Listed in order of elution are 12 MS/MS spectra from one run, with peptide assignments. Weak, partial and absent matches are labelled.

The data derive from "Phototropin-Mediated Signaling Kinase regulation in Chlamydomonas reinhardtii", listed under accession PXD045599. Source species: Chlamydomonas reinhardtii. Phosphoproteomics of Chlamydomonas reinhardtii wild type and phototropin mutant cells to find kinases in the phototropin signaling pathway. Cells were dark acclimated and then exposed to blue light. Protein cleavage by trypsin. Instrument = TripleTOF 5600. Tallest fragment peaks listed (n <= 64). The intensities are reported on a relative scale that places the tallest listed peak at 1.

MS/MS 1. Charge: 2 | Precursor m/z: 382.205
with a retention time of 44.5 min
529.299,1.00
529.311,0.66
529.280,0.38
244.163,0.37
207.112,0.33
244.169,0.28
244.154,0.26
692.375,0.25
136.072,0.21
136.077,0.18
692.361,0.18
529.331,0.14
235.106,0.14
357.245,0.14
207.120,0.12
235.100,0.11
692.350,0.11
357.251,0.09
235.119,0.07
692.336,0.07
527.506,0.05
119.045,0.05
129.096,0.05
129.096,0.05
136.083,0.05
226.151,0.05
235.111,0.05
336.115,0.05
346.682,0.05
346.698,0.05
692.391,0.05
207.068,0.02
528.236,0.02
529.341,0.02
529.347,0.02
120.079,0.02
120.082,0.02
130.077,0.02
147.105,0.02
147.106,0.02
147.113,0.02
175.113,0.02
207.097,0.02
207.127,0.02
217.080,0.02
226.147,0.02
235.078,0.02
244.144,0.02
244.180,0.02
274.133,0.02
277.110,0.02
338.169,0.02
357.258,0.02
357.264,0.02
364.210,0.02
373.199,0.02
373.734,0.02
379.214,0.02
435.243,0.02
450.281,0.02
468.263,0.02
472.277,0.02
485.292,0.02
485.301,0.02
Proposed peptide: AYGDLPK
Reliability: 99%
Peak labels: {"147.113": "y1", "244.163": "y2", "357.251": "y3", "472.277": "y4", "529.299": "y5", "692.361": "y6", "346.682": "y6++", "235.106": "b2", "338.169": "y6-NH3++", "207.112": "a2", "373.199": "prec-H2O++", "136.077": "immonium Y"}

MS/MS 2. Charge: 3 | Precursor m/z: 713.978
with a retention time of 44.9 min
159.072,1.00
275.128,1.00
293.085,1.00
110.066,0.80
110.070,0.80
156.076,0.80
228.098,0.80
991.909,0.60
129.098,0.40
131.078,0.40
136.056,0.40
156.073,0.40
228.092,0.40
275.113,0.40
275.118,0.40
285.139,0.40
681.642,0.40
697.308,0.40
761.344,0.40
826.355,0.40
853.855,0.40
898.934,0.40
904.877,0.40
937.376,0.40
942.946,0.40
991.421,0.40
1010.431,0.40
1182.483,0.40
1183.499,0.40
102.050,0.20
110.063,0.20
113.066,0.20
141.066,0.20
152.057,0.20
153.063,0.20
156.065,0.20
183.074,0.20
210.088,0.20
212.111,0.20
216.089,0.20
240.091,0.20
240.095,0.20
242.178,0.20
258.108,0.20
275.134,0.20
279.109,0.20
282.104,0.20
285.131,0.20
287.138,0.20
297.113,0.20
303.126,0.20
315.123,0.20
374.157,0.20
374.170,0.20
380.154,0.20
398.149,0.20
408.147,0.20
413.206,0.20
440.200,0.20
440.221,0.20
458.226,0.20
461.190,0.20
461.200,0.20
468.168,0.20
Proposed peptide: GTSSTNALKGS(ph)TEEEQFHH
Reliability: 65%
Other contenders: GTSSTNALKGST(ph)EEEQFHH 25%
The doubt is over which residue is modified.
Peak labels (top candidate): {"156.076": "y1", "440.200": "y3", "697.308": "y5", "826.355": "y6", "853.855": "y14++", "991.421": "y17++", "937.376": "y7-H2O", "1182.483": "y10-H3PO4", "141.066": "b2-H2O", "228.098": "b3-H2O", "374.170": "int(STNA)", "110.070": "immonium H"}

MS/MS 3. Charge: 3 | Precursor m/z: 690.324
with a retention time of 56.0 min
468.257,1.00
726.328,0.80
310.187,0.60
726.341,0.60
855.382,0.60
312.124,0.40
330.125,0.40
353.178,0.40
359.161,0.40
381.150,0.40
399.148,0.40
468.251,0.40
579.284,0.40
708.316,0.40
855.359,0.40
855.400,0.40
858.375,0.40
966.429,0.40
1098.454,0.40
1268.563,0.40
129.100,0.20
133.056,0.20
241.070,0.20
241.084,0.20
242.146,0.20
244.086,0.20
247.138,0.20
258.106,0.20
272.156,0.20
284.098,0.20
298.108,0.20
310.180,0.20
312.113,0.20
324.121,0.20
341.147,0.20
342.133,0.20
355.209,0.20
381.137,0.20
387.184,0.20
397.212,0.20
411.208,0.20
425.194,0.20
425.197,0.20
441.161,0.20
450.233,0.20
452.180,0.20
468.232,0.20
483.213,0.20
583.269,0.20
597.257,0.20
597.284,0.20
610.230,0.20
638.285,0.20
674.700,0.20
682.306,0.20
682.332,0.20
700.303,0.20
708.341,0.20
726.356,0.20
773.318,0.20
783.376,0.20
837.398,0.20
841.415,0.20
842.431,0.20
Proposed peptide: EAELQETGLDQEEEGTYK
Reliability: 99%
Peak labels: {"310.180": "y2", "468.251": "y4", "597.284": "y5", "726.328": "y6", "855.382": "y7", "1098.454": "y9", "1268.563": "y11", "330.125": "b3", "700.303": "b6", "858.375": "b8", "450.233": "y4-H2O", "579.284": "y5-H2O", "708.316": "y6-H2O", "483.213": "y8-H2O++", "312.124": "b3-H2O", "425.197": "b4-H2O", "682.306": "b6-H2O", "387.184": "int(TGLD)"}

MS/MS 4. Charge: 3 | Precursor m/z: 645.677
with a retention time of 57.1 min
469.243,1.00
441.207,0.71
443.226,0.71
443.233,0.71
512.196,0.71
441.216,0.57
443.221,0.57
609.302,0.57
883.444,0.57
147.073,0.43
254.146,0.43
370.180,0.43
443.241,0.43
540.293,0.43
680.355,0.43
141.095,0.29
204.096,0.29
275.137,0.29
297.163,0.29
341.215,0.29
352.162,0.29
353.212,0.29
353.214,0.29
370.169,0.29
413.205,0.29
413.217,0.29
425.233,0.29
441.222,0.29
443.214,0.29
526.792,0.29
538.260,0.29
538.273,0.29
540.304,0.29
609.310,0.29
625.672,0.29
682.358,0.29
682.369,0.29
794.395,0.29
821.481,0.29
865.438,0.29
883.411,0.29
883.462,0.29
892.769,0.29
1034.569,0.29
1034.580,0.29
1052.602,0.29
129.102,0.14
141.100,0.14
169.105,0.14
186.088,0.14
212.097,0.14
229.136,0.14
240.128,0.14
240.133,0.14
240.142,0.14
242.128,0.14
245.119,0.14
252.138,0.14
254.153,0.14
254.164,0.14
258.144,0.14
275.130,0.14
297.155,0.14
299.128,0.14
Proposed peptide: LASVPSGGAVAAAPSGGAAPAAGGA
Reliability: 60%
Other contenders: other 40%
Peak labels: {"204.096": "y3", "275.137": "y4", "443.226": "y6", "883.411": "y12", "186.088": "y3-H2O", "254.153": "b3-H2O", "353.214": "b4-H2O", "1034.569": "b13-H2O"}

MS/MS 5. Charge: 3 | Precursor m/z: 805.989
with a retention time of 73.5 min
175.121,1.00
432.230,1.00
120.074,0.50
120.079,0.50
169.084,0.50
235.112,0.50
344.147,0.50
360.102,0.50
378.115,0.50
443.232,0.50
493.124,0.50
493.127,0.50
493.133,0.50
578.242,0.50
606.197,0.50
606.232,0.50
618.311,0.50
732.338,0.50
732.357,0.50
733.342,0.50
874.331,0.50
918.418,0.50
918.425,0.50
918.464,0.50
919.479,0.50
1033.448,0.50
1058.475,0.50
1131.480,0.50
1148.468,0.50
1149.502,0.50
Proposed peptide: DM(ox)DDLVDADDFDDGENWQER
Reliability: 90%
Peak labels: {"175.121": "y1", "432.230": "y3", "618.311": "y4", "732.338": "y5", "918.418": "y7", "1033.448": "y8", "1148.468": "y9", "493.124": "b4", "606.197": "b5", "344.147": "int(DDL)", "120.079": "immonium F"}

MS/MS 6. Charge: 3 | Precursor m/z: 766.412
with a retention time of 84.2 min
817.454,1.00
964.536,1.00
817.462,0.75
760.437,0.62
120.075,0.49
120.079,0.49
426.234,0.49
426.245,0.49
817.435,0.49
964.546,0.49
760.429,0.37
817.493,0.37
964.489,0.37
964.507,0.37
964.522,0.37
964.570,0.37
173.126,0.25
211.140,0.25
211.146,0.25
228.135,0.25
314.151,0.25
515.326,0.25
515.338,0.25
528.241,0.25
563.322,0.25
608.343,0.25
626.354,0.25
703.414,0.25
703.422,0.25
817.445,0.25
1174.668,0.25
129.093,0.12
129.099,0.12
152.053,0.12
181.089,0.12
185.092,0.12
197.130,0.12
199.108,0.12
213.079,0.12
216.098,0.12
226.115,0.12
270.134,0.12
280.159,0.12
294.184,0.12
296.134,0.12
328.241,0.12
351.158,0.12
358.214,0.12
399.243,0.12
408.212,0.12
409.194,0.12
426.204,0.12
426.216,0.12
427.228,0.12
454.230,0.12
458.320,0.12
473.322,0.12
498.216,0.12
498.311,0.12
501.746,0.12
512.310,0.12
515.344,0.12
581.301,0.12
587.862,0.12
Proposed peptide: TVPTLNPDTPSPIFGGSTGGLLR
Reliability: 90%
Peak labels: {"515.326": "y5", "703.414": "y7", "760.429": "y8", "817.454": "y9", "964.522": "y10", "1174.668": "y12", "512.310": "b5", "626.354": "b6", "498.311": "y5-NH3", "608.343": "b6-H2O", "173.126": "a2", "216.098": "int(TGG)", "228.135": "int(GGL)", "358.214": "int(PIF)", "426.234": "int(PTLN)", "120.079": "immonium F"}

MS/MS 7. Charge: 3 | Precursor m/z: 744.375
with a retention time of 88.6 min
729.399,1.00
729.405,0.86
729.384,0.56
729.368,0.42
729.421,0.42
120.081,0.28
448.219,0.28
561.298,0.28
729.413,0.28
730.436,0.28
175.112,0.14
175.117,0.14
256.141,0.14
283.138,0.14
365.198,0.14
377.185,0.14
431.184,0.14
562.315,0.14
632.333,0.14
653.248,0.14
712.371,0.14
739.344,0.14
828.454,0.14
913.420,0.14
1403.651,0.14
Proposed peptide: AAVGDLEGAELDDFVPALASDR
Reliability: 90%
Peak labels: {"175.117": "y1", "377.185": "y3", "448.219": "y4", "561.298": "y5", "632.333": "y6", "729.384": "y7", "365.198": "y7++", "828.454": "y8", "913.420": "b10", "1403.651": "b14", "431.184": "y4-NH3", "712.371": "y7-NH3", "120.081": "immonium F"}

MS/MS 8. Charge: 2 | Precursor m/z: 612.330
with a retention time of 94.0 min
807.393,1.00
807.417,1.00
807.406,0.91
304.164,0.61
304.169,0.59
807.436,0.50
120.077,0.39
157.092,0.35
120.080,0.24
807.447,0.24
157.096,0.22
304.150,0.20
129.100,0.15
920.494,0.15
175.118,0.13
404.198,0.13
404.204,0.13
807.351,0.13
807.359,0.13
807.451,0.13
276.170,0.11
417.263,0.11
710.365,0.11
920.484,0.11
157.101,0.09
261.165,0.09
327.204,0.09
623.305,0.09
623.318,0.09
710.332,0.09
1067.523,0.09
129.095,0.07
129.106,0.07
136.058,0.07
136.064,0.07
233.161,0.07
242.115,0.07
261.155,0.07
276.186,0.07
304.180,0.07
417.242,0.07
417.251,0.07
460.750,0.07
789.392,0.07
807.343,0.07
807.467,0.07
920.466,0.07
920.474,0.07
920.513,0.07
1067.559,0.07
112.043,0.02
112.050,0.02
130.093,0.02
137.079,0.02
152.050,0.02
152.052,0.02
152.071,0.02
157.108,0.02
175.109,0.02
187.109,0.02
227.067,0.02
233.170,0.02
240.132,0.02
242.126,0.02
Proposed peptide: (carb)-LFLPSGLYDR
Reliability: 85%
Other contenders: other 15%
Peak labels: {"175.118": "y1", "623.318": "y5", "807.406": "y7", "404.204": "y7++", "920.484": "y8", "460.750": "y8++", "1067.559": "y9", "157.096": "b1", "304.164": "b2", "417.251": "b3", "157.108": "y1-H2O", "789.392": "y7-H2O", "129.100": "a1", "276.170": "a2", "242.115": "int(PSG)", "120.080": "immonium F"}

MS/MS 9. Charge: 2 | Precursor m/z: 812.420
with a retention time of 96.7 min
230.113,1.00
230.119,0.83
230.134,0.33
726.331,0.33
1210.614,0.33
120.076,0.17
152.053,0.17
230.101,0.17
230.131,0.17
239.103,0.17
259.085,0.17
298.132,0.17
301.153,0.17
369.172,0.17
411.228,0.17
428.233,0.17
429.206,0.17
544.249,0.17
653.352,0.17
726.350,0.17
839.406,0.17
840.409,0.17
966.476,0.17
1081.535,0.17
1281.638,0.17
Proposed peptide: LPEALEDAIEELAPN
Reliability: 90%
Peak labels: {"230.113": "y2", "301.153": "y3", "411.228": "b4", "653.352": "b6", "839.406": "b8", "1081.535": "b10", "840.409": "b8 isotope"}

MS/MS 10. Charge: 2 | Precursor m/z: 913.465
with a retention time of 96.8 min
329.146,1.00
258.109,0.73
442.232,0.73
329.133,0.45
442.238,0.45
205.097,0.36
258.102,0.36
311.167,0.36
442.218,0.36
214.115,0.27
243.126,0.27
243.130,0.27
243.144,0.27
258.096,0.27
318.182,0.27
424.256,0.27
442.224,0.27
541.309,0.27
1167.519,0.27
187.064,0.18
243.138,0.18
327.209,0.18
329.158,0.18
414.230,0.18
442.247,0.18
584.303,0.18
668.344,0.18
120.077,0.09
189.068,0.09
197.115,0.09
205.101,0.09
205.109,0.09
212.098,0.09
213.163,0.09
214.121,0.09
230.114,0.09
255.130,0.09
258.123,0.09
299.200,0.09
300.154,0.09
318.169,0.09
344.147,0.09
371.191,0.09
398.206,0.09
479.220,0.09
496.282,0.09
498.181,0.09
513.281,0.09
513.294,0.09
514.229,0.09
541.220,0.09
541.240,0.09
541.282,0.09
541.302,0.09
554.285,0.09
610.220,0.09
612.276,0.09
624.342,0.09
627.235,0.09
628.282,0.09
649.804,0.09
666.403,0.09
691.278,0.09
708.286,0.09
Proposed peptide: DAAALVNADDPNVLEIW
Reliability: 80%
Other contenders: other 20%
Peak labels: {"205.097": "y1", "318.182": "y2", "258.109": "b3", "329.146": "b4", "442.232": "b5", "541.302": "b6", "1167.519": "b12", "230.114": "a3", "424.256": "int(PNVL)"}

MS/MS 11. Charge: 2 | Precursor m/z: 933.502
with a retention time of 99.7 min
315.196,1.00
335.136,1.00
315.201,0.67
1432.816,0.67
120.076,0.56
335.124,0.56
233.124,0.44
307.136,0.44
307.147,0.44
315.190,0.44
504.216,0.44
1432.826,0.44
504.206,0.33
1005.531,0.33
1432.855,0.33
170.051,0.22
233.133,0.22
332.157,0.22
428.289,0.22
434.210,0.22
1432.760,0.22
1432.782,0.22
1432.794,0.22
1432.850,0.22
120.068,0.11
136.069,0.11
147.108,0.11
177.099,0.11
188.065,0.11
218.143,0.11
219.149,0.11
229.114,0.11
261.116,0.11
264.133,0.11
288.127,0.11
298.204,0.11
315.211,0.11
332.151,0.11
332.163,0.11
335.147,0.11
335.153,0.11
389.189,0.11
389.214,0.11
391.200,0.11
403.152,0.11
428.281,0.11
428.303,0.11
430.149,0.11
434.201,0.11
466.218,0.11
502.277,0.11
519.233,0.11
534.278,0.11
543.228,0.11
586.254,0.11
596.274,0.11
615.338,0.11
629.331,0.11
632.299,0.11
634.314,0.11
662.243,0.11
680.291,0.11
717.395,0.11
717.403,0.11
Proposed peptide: (carb)-SGFVPYAGDGFALLLPAK
Reliability: 35%
Other contenders: other 65%
Peak labels: {"315.201": "y3", "428.289": "y4", "1432.782": "y14", "188.065": "b2", "335.136": "b3", "434.201": "b4", "307.136": "a3"}

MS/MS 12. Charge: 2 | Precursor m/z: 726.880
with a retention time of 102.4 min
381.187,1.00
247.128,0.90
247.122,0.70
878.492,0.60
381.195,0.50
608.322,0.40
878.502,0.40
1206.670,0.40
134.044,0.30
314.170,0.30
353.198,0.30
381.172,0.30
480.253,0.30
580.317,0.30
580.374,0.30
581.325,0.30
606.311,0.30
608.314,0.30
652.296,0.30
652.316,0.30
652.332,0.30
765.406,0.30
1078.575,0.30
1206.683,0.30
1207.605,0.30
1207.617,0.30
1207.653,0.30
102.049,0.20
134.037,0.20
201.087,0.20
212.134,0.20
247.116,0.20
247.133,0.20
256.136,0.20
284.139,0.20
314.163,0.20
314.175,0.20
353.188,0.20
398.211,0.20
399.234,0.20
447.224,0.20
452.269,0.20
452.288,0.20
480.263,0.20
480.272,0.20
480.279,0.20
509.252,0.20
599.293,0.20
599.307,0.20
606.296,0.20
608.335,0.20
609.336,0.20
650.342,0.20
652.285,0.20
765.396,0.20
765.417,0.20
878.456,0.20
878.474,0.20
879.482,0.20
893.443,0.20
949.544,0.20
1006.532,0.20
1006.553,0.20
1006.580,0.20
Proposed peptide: GAPPWVGDLLAELD
Reliability: 80%
Other contenders: other 20%
Peak labels: {"134.044": "y1", "247.128": "y2", "509.252": "b5", "608.322": "b6", "893.443": "b9", "1006.532": "b10"}